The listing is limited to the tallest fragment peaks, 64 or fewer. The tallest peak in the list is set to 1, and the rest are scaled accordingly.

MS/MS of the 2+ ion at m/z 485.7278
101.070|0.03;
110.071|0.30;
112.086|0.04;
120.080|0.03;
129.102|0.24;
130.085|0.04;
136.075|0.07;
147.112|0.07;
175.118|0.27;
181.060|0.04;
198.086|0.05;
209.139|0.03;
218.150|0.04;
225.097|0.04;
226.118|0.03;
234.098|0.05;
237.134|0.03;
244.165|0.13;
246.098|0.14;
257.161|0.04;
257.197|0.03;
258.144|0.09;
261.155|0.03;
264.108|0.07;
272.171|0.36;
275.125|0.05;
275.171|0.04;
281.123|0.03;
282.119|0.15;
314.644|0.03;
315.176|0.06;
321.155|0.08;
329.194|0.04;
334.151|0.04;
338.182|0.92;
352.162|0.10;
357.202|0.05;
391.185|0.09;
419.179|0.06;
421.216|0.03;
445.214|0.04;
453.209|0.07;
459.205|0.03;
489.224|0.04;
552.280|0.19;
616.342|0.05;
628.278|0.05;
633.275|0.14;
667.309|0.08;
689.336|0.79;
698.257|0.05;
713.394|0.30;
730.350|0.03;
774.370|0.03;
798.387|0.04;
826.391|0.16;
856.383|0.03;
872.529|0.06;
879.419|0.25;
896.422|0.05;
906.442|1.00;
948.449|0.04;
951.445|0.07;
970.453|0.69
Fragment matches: 338.18 -> y2, 689.34 -> y5, 970.45 -> prec, 110.07 -> imm(H), 175.12 -> y1, 552.28 -> y4, 826.39 -> y6, 282.12 -> b3, 633.28 -> b6, 352.16 -> int HVD, 391.19 -> a4, 321.16 -> y2-NH3, 264.11 -> b3-H2O, 453.21 -> y3, 136.08 -> imm(Y), 419.18 -> b4, 112.09 -> imm(R-NH3), 489.22 -> int HHVD
Possible peptides:
- GSHHVDYR (high, 99%)
Modified residues: none; Elemental formula: C41H59N15O13; Monoisotopic mass: 969.4417 Da; Precursor mass error: -0.6 ppm; Intensity explained: 51%; Protein match: Uncharacterized protein (g.23314, A0A1B6GYN9); Residues: 112-119; Measured neutral mass: 969.441 Da; Stretches of unproven order: G1-S2

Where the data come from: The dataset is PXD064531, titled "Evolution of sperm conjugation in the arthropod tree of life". Sample conditions: organism: Cuerna striata; material: spermatostyles (pooled from several males); extract: SDS-PAGE gel slice, in-gel tryptic digest; fraction: gel slice 3. Enzyme: trypsin. Run on Orbitrap Fusion Lumos.